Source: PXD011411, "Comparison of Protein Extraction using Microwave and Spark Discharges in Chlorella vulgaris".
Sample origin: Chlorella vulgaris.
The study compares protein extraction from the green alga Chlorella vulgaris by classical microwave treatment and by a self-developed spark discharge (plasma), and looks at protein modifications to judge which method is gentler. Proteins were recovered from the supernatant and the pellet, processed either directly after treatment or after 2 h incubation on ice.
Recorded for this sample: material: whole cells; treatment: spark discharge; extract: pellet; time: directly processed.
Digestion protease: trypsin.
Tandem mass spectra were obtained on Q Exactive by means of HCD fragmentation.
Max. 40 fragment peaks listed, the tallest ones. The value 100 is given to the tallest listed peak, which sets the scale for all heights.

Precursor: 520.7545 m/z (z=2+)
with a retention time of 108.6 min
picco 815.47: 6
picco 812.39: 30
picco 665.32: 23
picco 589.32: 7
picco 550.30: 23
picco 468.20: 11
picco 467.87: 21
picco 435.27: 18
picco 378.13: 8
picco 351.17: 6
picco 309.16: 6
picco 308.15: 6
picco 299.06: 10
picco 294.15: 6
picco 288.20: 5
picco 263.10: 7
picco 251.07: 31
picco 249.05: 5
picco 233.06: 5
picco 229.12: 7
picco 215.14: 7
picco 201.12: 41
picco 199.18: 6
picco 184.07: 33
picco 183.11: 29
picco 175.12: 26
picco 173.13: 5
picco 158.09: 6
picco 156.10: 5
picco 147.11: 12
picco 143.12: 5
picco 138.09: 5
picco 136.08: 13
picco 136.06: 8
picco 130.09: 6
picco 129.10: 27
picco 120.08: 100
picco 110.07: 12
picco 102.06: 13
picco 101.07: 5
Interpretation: EVFDDFLR, 99%
Monoisotopic mass: 1039.4975 Da; Matched intensity: 51%; Bonds covered: 6 of 7; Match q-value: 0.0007; Protein: Geranylgeranyl diphosphate reductase, chloroplastic (D9Q98_003531, A0A9D4TSS2); Protein positions: 168-175; Order taken from the database: E1-V2
What each peak is:
m/z 175.12: y1
m/z 288.20: y2
m/z 435.27: y3
m/z 550.30: y4
m/z 665.32: y5
m/z 812.39: y6
m/z 229.12: b2
m/z 158.09: y1-NH3
m/z 102.06: a1
m/z 201.12: a2
m/z 263.10: FD internal
m/z 378.13: FDD internal
m/z 120.08: immonium F